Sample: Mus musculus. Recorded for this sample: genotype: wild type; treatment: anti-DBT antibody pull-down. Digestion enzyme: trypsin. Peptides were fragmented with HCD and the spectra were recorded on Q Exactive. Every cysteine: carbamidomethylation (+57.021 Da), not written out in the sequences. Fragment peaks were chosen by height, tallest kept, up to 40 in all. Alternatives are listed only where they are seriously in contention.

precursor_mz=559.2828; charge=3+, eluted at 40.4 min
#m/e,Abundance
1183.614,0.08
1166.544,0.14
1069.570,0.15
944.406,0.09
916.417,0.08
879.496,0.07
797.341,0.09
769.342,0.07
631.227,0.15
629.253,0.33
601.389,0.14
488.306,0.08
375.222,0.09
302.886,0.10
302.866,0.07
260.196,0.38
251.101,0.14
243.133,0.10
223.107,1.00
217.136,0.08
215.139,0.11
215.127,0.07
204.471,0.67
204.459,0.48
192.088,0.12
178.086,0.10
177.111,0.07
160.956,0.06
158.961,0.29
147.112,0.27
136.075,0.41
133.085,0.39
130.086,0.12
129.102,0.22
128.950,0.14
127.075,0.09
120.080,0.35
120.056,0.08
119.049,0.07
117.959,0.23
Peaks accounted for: 120.080 (F immonium); 129.102 (y1-18); 130.086 (y1-17); 136.075 (Y immonium); 147.112 (y1); 223.107 (a2); 251.101 (b2); 260.196 (y2); 375.222 (y3); 488.306 (y4); 601.389 (y5); 629.253 (b5); 769.342 (a7); 797.341 (b7); 879.496 (y7); 916.417 (a8); 944.406 (b8)
Ranking:
- SYLENPAFMLLDLK with a sodium ion in place of a proton (+21.982 Da) (unlocalised) - good
From protein: Lipoamide acyltransferase component of branched-chain alpha-keto acid dehydrogenase complex, mitochondrial (Dbt, P53395)
Residues: 469-482